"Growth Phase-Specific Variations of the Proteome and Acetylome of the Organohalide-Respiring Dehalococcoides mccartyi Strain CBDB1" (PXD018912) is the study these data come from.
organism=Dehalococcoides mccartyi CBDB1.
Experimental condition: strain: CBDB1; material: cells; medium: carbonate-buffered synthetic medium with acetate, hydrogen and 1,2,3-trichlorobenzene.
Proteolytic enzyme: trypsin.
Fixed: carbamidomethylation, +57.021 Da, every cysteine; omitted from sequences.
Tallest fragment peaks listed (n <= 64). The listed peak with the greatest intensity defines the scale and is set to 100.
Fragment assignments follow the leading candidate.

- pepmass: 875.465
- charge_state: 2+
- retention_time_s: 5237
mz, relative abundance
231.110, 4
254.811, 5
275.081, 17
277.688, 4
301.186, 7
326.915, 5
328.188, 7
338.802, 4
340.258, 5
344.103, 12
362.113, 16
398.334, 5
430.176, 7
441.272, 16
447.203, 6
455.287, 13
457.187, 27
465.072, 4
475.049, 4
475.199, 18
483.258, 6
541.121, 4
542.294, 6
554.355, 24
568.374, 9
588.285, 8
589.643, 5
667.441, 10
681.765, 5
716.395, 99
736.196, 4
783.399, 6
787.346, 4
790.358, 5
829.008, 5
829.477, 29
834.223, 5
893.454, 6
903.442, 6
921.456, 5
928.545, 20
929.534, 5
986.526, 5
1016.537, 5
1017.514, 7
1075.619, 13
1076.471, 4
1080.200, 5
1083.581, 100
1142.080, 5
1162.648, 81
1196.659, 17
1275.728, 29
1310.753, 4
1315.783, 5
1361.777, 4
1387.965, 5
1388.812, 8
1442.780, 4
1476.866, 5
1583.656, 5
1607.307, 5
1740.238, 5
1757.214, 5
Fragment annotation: 716.395 is y7+, 829.477 is y8+, 928.545 is y9+, 1075.619 is y10+, 1162.648 is y11+, 1275.728 is y12+, 1388.812 is y13+, 275.081 is b2+, 362.113 is b3+, 475.199 is b4+, 588.285 is b5+, 921.456 is b8+, 344.103 is b3-H2O+, 457.187 is b4-H2O+, 903.442 is b8-H2O+, 1016.537 is b9-H2O+, 1017.514 is b9-NH3+, 447.203 is a4+, 893.454 is a8+, 483.258 is internal PQSGI
Candidate: CNSLISFVIPQSGISK (99%)
Modifications: only the fixed ones | Intensity explained: 53% | Backbone bonds with an ion: 8 of 15 | Protein's organism: Dehalococcoides mccartyi